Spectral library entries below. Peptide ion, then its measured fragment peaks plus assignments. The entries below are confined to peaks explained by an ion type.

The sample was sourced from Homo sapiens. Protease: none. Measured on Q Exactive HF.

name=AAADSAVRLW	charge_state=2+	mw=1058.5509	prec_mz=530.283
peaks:
86.097: 100% = immonium L/I
115.087: 53% = a2
143.082: 66% = b2
205.099: 6% = y1
214.119: 13% = b3
258.109: 7% = AAD internal
274.105: 8% = ADS internal
474.282: 11% = y3
573.351: 21% = y4
644.388: 20% = y5
731.420: 47% = y6
846.450: 17% = y7
917.484: 41% = y8
END
Probability: 0.99